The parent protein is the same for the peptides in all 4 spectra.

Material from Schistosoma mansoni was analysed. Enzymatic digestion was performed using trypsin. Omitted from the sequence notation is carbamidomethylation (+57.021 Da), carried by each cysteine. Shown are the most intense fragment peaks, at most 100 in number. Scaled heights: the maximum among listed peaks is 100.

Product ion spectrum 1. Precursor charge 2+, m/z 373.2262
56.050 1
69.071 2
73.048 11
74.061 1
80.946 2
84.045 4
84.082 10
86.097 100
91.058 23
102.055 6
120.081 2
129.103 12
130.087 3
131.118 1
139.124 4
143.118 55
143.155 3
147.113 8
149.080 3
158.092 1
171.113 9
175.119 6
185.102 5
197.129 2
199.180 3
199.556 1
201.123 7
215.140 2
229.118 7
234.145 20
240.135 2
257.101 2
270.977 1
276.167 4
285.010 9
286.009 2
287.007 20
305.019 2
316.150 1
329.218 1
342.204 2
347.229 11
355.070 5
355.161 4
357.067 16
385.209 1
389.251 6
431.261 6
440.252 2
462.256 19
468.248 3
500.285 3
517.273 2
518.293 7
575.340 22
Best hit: GLIDISK
Confidence in the match: 98%
Ions assigned: [(84.08, "immonium K-NH3"), (86.10, "immonium L/I"), (129.10, "y1-H2O"), (130.09, "y1-NH3"), (143.12, "a2"), (147.11, "y1"), (171.11, "b2"), (201.12, "int(IS)"), (229.12, "int(ID)"), (234.15, "y2"), (316.15, "int(DIS)"), (329.22, "y3-H2O"), (342.20, "int(LID)"), (347.23, "y3"), (462.26, "y4"), (575.34, "y5")]

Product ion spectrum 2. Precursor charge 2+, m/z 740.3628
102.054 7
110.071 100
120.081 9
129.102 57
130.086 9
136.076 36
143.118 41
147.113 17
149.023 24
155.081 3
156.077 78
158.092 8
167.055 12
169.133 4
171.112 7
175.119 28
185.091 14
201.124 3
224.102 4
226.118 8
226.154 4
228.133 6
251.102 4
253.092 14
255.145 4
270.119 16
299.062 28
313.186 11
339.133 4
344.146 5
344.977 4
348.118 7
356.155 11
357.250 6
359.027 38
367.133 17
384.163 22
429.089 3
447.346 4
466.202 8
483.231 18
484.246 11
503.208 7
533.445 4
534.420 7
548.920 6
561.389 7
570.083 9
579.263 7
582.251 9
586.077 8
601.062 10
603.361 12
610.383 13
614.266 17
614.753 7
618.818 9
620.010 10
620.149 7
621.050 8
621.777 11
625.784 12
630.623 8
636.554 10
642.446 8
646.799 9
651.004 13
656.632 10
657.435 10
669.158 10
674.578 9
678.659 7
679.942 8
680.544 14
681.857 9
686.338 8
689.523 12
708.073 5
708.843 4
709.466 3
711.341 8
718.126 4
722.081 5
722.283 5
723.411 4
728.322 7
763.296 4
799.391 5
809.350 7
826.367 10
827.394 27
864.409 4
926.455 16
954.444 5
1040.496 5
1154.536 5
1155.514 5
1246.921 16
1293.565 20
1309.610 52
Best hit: GLPSGNKDEVVNNH
Confidence in the match: 99%
Ions assigned: [(102.05, "immonium E"), (110.07, "immonium H"), (143.12, "a2"), (156.08, "y1"), (171.11, "b2"), (253.09, "y2-NH3"), (270.12, "y2"), (313.19, "int(VVN)"), (344.15, "int(DEV)"), (356.16, "int(PSGN)"), (367.13, "y3-NH3"), (384.16, "y3"), (466.20, "y4-NH3"), (483.23, "y4"), (646.80, "y12-NH3++"), (711.34, "y6"), (826.37, "y7"), (1309.61, "y12")]

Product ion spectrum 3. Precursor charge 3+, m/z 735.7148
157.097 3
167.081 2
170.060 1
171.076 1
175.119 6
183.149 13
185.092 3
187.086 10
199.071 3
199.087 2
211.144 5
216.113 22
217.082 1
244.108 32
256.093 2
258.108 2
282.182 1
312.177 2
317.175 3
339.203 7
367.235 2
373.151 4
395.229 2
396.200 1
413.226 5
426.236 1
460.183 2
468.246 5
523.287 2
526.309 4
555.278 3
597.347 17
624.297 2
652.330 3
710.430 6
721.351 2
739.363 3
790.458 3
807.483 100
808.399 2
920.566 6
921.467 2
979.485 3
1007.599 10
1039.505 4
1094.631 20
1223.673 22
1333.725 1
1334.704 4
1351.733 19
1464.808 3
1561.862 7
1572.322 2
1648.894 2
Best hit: GWESPSPIQESSIPIALTHR
Confidence in the match: 99%
Ions assigned: [(157.10, "int(SP-CO)"), (167.08, "int(SP-H2O)"), (175.12, "y1"), (183.15, "int(PI-CO)"), (185.09, "int(SP)"), (199.07, "int(ES-H2O)"), (211.14, "int(PI)"), (216.11, "a2"), (217.08, "int(ES)"), (244.11, "b2"), (258.11, "int(QE)"), (282.18, "int(PIA)"), (312.18, "y2"), (339.20, "int(PIQ)"), (373.15, "b3"), (395.23, "int(PSPI)"), (396.20, "y3-NH3"), (413.23, "y3"), (426.24, "int(SPIQ)"), (460.18, "b4"), (468.25, "int(PIQE)"), (523.29, "int(PSPIQ)"), (526.31, "y4"), (555.28, "int(PIQES)"), (597.35, "y5"), (652.33, "int(PSPIQE)"), (710.43, "y6"), (790.46, "y7-NH3"), (807.48, "y7"), (920.57, "y8"), (1007.60, "y9"), (1094.63, "y10"), (1223.67, "y11"), (1333.73, "y12-H2O"), (1334.70, "y12-NH3"), (1351.73, "y12"), (1464.81, "y13"), (1561.86, "y14"), (1648.89, "y15")]

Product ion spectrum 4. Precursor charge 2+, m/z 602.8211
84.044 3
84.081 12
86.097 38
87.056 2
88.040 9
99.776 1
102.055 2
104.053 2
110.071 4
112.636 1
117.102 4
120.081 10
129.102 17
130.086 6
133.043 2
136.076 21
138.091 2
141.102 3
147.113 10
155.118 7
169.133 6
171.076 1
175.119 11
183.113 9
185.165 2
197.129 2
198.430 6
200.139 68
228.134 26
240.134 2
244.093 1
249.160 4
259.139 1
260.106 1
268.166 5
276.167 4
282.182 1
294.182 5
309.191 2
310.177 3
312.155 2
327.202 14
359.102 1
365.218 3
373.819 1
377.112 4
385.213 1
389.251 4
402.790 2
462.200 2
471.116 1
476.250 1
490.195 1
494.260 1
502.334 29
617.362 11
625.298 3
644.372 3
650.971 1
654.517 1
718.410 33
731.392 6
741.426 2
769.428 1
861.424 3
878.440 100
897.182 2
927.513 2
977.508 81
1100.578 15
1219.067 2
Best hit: NLVCTDLLTR
Confidence in the match: 99%
Ions assigned: [(86.10, "immonium L/I"), (87.06, "a1"), (88.04, "immonium D"), (133.04, "immonium C(cam)"), (175.12, "y1"), (200.14, "a2"), (228.13, "b2"), (259.14, "y2-NH3"), (260.11, "int(VC)"), (276.17, "y2"), (309.19, "b3-H2O"), (310.18, "b3-NH3"), (327.20, "b3"), (359.10, "int(CTD-H2O)"), (377.11, "int(CTD)"), (389.25, "y3"), (490.20, "int(CTDL)"), (502.33, "y4"), (617.36, "y5"), (718.41, "y6"), (878.44, "y7"), (977.51, "y8")]

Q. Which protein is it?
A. RNA helicase (A0A3Q0KVF3).

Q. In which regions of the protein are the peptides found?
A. GWESPSPIQESSIPIALTHR (60-79), GLIDISK (177-183), NLVCTDLLTR (331-340), GLPSGNKDEVVNNH (436-449).

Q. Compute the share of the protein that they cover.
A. Coverage 11% (51/449 residues).